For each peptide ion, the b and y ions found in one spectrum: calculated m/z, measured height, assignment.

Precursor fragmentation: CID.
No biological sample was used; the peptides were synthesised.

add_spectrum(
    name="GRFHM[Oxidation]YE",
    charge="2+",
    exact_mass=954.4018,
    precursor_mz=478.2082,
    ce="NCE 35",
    mz_values=[148.060, 214.130, 249.632, 311.124, 323.150, 361.198, 371.647, 404.682, 449.697, 458.159, 498.257, 595.218, 645.293, 742.286, 808.356],
    intensity_values=[2, 3, 4, 51, 59, 3, 1, 100, 3, 24, 55, 4, 50, 3, 3],
    assignment=["y1+", "b2+", "b4++", "y2+", "b5++", "b3+", "y5++", "b6++", "y6++", "y3+", "b4+", "y4+", "b5+", "y5+", "b6+"]
)

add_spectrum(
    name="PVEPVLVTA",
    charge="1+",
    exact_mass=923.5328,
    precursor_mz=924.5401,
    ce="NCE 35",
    mz_values=[326.171, 423.224, 522.292, 599.376, 635.376, 728.419, 734.445, 835.492],
    intensity_values=[8, 3, 10, 30, 37, 5, 100, 40],
    assignment=["b3+", "b4+", "b5+", "y6+", "b6+", "y7+", "b7+", "b8+"]
)

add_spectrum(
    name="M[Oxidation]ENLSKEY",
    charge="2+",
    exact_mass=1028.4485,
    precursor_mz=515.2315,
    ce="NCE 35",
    mz_values=[182.081, 277.085, 311.124, 360.173, 391.128, 424.695, 439.219, 441.714, 504.212, 526.251, 591.244, 639.335, 719.339, 753.378, 848.382, 882.420],
    intensity_values=[56, 32, 17, 5, 27, 71, 35, 5, 59, 59, 24, 33, 40, 57, 100, 5],
    assignment=["y1+", "b2+", "y2+", "b6++", "b3+", "b7++", "y3+", "y7++", "b4+", "y4+", "b5+", "y5+", "b6+", "y6+", "b7+", "y7+"]
)

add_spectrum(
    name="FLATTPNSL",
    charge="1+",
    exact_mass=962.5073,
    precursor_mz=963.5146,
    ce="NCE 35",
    mz_values=[332.197, 333.177, 430.230, 531.277, 534.292, 631.345, 632.325, 703.362, 745.388, 816.446, 832.420],
    intensity_values=[1, 1, 100, 25, 12, 4, 15, 22, 4, 2, 26],
    assignment=["b3+", "y3+", "y4+", "y5+", "b5+", "b6+", "y6+", "y7+", "b7+", "y8+", "b8+"]
)

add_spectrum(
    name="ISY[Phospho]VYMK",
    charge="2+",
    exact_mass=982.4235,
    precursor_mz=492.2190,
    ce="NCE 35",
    mz_values=[147.113, 201.123, 278.153, 435.677, 441.217, 444.153, 540.285, 543.221, 706.285, 783.315, 837.325, 870.347],
    intensity_values=[2, 16, 5, 5, 8, 4, 10, 4, 6, 88, 6, 100],
    assignment=["y1+", "b2+", "y2+", "y6++", "y3+", "b3+", "y4+", "b4+", "b5+", "y5+", "b6+", "y6+"]
)

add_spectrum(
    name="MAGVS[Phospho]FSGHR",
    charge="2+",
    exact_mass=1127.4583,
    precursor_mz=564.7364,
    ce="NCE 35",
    mz_values=[175.119, 203.085, 260.106, 312.178, 359.175, 369.199, 385.653, 435.187, 456.231, 463.698, 477.681, 499.216, 603.300, 673.242, 770.298, 817.295, 869.367, 926.388, 954.354, 997.425],
    intensity_values=[15, 22, 35, 10, 41, 15, 12, 15, 6, 74, 4, 23, 4, 18, 100, 2, 7, 22, 14, 5],
    assignment=["y1+", "b2+", "b3+", "y2+", "b4+", "y3+", "y6++", "y7++", "y4+", "y8++", "b9++", "y9++", "y5+", "b6+", "y6+", "b8+", "y7+", "y8+", "b9+", "y9+"]
)